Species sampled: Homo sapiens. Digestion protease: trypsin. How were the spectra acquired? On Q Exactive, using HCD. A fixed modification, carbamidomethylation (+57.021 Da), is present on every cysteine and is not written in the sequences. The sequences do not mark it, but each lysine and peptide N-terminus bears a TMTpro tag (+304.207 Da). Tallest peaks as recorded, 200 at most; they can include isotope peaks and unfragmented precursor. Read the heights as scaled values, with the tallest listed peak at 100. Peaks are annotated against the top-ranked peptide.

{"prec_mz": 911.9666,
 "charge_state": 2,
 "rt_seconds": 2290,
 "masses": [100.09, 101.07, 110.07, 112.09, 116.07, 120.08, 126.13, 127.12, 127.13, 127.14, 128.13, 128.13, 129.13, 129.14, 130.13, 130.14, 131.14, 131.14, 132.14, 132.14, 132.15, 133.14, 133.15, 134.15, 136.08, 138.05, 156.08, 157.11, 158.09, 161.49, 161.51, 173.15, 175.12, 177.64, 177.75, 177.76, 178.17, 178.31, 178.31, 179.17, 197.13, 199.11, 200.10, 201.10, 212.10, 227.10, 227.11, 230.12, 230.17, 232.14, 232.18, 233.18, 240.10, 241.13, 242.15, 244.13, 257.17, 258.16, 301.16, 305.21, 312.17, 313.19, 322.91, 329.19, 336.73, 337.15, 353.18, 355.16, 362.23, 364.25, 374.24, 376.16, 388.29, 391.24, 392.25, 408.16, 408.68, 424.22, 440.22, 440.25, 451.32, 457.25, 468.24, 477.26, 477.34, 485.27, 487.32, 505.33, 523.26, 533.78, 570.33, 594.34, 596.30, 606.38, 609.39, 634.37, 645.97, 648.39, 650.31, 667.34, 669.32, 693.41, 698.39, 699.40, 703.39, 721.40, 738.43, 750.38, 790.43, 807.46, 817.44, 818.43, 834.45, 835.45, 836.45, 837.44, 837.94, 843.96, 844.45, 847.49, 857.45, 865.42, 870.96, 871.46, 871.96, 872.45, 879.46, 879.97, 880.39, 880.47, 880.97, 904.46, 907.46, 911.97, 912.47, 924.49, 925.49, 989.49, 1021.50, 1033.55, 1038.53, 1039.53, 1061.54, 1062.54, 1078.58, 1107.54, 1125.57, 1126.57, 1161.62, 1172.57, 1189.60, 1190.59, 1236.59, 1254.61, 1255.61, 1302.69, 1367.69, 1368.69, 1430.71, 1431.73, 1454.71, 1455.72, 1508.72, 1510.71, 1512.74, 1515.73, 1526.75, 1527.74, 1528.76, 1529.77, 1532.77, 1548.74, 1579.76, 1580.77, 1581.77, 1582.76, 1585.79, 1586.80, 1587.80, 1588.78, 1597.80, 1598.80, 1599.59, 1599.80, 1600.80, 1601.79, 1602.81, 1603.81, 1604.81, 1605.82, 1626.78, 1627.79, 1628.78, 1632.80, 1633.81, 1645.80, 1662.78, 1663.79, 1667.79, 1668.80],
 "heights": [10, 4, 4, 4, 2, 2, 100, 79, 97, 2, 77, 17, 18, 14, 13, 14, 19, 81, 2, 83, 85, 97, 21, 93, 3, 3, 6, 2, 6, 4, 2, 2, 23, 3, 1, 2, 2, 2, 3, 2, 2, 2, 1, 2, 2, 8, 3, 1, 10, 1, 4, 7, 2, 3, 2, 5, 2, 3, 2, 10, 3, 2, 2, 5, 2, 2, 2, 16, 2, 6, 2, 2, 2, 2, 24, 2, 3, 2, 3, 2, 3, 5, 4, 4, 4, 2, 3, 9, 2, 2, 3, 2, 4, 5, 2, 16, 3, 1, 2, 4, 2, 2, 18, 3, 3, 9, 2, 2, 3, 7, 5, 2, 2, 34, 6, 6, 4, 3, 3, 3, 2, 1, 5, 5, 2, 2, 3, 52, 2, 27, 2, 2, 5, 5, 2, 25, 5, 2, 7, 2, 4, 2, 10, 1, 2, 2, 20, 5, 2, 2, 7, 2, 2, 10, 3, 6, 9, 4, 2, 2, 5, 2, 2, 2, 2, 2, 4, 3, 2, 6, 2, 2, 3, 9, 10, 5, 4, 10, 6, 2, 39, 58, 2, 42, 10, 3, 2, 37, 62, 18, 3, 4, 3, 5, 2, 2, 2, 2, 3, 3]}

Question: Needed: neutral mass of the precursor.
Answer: Taking the proton mass 1.00728 off the m/z and then multiplying by 2 gives 1821.919 Da.

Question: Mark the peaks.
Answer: 126.13 (tag reporter), 133.14 (tag reporter), 127.13 (tag reporter), 134.15 (tag reporter), 132.15 (tag reporter), 132.14 (tag reporter), 131.14 (tag reporter), 127.12 (tag reporter), 128.13 (tag reporter), 879.97 (precursor-CH4SO++), 835.45 (b5+), 880.47 (precursor-CH4SO++ 13C), 924.49 (y8-CH4SO+), 392.25 (b1+), 175.12 (y1+), 133.15 (tag reporter), 1125.57 (y10-CH4SO+), 131.14 (tag reporter), 698.39 (y6-CH4SO+), 129.13 (tag reporter), 128.13 (tag reporter), 355.16 (int. PEQ), 634.37 (b3+), 129.14 (tag reporter), 130.14 (tag reporter), 130.13 (tag reporter), 305.21 (cleaved tag), 1254.61 (y11-CH4SO+), 1061.54 (b7+), 721.40 (b4+), 1367.69 (y12-CH4SO+), 505.33 (b2+), 1189.60 (b8+), 807.46 (a5+), 1302.69 (b9+), 836.45 (b5+ 13C), 158.09 (y1-NH3+), 364.25 (a1+), 1126.57 (y10-CH4SO+ 13C), 911.97 (precursor++), 329.19 (y3-CH4SO+), 457.25 (y4-CH4SO+), 925.49 (y8-CH4SO+ 13C), 817.44 (b5-H2O+), 606.38 (a3+), 101.07 (immonium Q), 1038.53 (y9-CH4SO+), 1368.69 (y12-CH4SO+ 13C), 477.34 (a2+), 112.09 (immonium R-NH3), 468.24 (int. PEQL), 667.34 (int. PEQLQA), 596.30 (int. PEQLQ), 570.33 (y5-CH4SO+), 258.16 (y2-CH4SO+), 487.32 (b2-H2O+), 699.40 (y6-CH4SO+ 13C), 1255.61 (y11-CH4SO+ 13C), 703.39 (b4-H2O+), 912.47 (precursor++ 13C), 693.41 (a4+), 132.14 (tag reporter), 376.16 (y3-NH3+), 337.15 (int. PEQ-H2O), 818.43 (b5-NH3+), 880.97 (precursor-CH4SO++ 13C2), 1033.55 (a7+), 1039.53 (y9-CH4SO+ 13C), 127.14 (tag reporter), 1172.57 (b8-NH3+), 313.19 (int. LQA), 157.11 (y1-H2O+), 1062.54 (b7+ 13C)

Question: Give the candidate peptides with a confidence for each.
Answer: SLESNPEQLQAM(ox)R
Match confidence: 99%

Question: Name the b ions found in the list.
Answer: b1, b2, b3, b4, b5, b7, b8 and b9.

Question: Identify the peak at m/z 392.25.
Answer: m/z 392.25, ion b1+, the first residue (S), charge 1+.

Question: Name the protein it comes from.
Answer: Helicase MOV-10 (MOV10, Q9HCE1), residues 496 to 508.

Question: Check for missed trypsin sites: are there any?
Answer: No missed sites.